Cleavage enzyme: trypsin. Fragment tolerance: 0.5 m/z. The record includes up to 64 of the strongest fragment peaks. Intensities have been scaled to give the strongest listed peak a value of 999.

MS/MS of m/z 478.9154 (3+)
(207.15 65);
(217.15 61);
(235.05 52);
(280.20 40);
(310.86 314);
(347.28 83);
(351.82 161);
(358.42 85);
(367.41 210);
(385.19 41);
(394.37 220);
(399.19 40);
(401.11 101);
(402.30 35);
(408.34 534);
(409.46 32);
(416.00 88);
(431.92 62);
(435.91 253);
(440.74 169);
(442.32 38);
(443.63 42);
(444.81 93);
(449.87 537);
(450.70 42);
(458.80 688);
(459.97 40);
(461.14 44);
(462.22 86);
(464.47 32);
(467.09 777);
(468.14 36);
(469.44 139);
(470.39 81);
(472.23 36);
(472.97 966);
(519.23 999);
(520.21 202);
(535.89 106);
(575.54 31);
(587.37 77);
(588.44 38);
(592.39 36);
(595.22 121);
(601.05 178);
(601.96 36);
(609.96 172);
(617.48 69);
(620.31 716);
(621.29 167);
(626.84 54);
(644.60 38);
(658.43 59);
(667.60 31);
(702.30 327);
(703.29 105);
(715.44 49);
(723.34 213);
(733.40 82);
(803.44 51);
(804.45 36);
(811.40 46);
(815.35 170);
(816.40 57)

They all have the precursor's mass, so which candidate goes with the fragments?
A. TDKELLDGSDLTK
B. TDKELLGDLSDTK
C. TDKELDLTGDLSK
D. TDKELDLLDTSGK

C. Per candidate, the matched b and y ions number 9 for A, 6 for B, 18 for C and 14 for D.

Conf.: 0.99
Ion assignments:
347.28	y3
462.22	y4
519.23	y5
620.31	y6
310.86	y6 2+
733.40	y7
367.41	y7 2+
609.96	y11 2+
587.37	b5
702.30	b6
351.82	b6 2+
815.35	b7
408.34	b7 2+
458.80	b8 2+
449.87	b8-H2O 2+
535.89	b10-H2O 2+
472.97	prec-H2O 3+
520.21	y5 isotope
588.44	b5 isotope
621.29	y6 isotope
703.29	b6 isotope
816.40	b7 isotope